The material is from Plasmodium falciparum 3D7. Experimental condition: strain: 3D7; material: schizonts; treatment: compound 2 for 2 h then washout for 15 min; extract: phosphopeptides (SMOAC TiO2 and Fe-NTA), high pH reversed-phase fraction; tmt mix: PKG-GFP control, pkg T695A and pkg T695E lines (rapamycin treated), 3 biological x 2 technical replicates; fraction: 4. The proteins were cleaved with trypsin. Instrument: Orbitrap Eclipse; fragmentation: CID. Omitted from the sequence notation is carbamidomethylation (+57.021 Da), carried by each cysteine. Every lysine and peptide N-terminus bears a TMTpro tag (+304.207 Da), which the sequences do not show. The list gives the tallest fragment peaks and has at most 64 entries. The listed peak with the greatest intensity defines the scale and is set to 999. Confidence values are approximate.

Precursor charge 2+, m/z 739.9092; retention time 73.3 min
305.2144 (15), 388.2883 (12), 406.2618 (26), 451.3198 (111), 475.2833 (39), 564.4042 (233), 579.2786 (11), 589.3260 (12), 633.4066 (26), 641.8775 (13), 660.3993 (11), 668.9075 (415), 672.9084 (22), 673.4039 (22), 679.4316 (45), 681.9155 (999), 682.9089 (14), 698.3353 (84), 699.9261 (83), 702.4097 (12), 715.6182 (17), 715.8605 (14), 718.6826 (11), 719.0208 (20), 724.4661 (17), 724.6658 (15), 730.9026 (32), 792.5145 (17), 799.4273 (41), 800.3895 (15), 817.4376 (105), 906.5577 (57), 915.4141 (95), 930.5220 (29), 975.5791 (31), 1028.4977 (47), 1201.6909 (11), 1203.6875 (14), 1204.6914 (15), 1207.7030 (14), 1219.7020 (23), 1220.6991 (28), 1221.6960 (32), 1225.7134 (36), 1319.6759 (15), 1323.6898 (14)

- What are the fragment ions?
  451.3198	y1+
564.4042	y2+
679.4316	y3+
792.5145	y4+
906.5577	y5+
406.2618	b1+
800.3895	b4+
915.4141	b5+
1028.4977	b6+
975.5791	y6-H3PO4+
475.2833	b2-H3PO4+
589.3260	b3-H3PO4+
702.4097	b4-H3PO4+
817.4376	b5-H3PO4+
930.5220	b6-H3PO4+
730.9026	prec-H2O++
305.2144	tag ion

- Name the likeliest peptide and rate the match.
  1. TS[Phospho]NLDIK (near certain)

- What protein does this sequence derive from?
  Uncharacterized protein (PF3D7_1003000, Q8IK06), residues 896 to 902.

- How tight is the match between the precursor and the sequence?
  m/z calculated: 739.9092. Resulting error: 0.0 ppm.

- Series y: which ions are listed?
  y1, y2, y3, y4 and y5.